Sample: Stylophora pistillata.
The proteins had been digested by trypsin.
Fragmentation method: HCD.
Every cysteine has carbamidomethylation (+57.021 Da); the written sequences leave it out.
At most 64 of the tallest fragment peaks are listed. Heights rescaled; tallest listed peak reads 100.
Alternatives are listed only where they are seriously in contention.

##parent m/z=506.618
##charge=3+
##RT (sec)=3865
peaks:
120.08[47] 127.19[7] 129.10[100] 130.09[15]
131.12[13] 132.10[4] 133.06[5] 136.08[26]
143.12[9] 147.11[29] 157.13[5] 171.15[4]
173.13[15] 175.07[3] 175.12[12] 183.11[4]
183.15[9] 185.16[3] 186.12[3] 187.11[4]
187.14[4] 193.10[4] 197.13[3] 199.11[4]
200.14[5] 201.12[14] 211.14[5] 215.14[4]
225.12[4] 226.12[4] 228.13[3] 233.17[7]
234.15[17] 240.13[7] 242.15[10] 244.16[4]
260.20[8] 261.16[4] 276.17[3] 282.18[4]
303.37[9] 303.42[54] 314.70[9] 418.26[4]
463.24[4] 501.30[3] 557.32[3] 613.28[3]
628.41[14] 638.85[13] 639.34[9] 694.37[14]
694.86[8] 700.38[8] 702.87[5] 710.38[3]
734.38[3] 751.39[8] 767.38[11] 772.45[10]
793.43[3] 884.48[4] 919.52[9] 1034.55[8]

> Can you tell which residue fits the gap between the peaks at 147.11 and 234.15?
The gap is 87.04, which matches serine (S), residue mass 87.03.

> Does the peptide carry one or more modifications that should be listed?
No.

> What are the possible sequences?
LQGGKDFGSPLAISK, secure

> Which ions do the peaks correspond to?
129.10 (y1-H2O); 120.08 (F immonium); 147.11 (y1); 234.15 (y2); 130.09 (y1-NH3); 628.41 (y6); 201.12 (y4-NH3^2); 694.37 (y14-NH3^2); 638.85 (y13^2); 772.45 (y8); 242.15 (b2); 314.70 (y6^2); 919.52 (y9); 1034.55 (y10); 702.87 (y14^2); 418.26 (y4); 282.18 (internal PLA); 225.12 (b2-NH3)

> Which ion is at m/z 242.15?
That's b2 at m/z 242.15, in other words the first 2 residues (LQ), charge 1+.

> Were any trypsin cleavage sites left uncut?
1, C-terminal to K5.

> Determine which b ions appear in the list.
b2.